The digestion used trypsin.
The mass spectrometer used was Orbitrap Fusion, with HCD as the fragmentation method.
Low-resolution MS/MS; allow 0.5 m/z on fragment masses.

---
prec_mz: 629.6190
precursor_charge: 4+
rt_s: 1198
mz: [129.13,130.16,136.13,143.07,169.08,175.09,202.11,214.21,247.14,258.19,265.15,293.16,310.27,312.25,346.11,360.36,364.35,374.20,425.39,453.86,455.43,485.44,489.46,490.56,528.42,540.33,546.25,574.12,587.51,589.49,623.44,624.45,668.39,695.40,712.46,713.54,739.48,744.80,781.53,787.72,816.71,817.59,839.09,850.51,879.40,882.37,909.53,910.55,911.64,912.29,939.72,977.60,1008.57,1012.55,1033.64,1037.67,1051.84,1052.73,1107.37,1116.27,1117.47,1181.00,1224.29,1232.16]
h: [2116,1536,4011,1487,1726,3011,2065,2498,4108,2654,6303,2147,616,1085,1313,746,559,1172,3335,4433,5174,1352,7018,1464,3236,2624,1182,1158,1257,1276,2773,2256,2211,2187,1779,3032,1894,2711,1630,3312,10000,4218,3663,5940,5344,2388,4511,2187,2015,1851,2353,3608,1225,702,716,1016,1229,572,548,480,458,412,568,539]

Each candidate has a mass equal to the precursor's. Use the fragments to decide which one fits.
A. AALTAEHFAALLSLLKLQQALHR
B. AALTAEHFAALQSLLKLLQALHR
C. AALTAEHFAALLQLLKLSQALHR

B
Matching the b and y ions to the spectrum gives 9 for A, 14 for B and 9 for C.

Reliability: almost certain, 99%
Ion assignments:
mz,ion
850.51,y7
425.39,y3
175.09,y1
143.07,b2
546.25,y9 2+
312.25,y2